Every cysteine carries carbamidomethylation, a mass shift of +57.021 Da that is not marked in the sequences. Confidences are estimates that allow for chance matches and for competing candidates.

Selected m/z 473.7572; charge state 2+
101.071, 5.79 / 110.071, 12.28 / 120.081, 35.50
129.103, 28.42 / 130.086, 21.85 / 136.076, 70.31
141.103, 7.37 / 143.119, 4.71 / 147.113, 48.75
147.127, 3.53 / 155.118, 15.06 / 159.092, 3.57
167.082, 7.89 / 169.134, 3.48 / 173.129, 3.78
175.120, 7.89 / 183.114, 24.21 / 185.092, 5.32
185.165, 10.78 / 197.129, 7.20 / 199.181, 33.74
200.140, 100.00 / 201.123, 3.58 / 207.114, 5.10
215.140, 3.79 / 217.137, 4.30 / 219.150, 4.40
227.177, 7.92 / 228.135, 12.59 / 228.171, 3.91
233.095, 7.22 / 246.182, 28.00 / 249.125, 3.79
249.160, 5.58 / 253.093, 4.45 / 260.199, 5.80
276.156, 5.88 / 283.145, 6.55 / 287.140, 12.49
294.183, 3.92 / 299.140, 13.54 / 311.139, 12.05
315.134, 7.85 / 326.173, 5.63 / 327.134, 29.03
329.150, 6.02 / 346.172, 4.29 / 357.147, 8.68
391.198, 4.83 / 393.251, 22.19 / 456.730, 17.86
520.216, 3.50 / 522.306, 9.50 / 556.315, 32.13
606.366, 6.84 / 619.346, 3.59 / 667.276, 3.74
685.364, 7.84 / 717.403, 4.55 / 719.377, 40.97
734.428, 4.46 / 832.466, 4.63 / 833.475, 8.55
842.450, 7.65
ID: NLYYFVK
Confidence in the match: almost certain
Other contenders: n/a
Formula: C48H67N9O11; Monoisotopic mass: 945.4960 Da; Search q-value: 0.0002; Measured neutral mass: 945.500 Da; Order not fixed by the main ion series: none
Interpreted peaks: 120.08 is immonium F; 129.10 is y1-18; 130.09 is y1-17; 136.08 is immonium Y; 147.11 is y1; 200.14 is a2; 228.14 is b2; 228.17 is y2-18; 246.18 is y2; 283.15 is internal YF-28; 299.14 is internal YY-28; 311.14 is internal YF; 327.13 is internal YY; 391.20 is b3; 393.25 is y3; 556.32 is y4; 719.38 is y5; 832.47 is y6

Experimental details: Sample conditions: organism: Plasmodium falciparum; strain: NF54; extract: streptavidin pull-down of biotinylated proteins; method: nanoLC-MS/MS Orbitrap Exploris 480 DDA positive mode. Digestion: trypsin. Spectra were acquired by HCD fragmentation.